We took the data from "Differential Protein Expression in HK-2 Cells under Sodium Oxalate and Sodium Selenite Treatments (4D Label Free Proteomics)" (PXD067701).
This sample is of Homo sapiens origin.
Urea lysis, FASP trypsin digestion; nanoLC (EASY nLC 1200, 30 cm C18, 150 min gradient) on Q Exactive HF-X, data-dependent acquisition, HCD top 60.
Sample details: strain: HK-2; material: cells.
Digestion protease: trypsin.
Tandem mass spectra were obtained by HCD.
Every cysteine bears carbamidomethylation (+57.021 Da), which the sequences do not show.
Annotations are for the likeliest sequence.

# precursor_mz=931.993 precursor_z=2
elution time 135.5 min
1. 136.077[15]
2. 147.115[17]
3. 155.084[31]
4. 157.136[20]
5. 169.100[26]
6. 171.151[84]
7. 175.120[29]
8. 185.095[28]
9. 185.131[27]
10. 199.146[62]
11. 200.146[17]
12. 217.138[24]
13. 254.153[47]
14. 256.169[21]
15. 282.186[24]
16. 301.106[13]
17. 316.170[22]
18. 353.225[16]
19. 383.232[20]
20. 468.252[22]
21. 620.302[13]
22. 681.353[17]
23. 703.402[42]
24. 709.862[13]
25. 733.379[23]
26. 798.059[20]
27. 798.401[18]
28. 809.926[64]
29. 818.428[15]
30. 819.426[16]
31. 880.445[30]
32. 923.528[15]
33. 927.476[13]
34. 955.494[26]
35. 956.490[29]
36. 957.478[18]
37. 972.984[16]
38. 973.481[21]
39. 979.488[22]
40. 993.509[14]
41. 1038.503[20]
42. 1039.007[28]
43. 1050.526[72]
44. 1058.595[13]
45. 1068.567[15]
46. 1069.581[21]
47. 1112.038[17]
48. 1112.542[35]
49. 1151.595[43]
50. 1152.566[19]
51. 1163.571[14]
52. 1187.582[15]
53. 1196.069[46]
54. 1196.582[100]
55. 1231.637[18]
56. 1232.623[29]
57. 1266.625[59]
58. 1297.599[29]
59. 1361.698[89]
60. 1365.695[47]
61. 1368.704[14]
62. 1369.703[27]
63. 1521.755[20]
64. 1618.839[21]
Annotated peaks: y1 175.120; y6 733.379; y7 880.445; y8 993.509; y9 1050.526; y10 1151.595; y11 1266.625; y12 1365.695; y14 1521.755; y15 1618.839; y15^2 809.926; a2 217.138; PGV internal 254.153; GVV internal 256.169; PGVVD internal 468.252
Plausible peptides:
- MIPGVVDTGLFINMAER - secure, 99%
PTMs: none
Bonds covered: 10 of 16
From protein: Ribose-5-phosphate isomerase (RPIA, P49247)
Observed mass: 1861.971 Da
Stretches of unproven order: M1-I2, G4-V5, I12-E16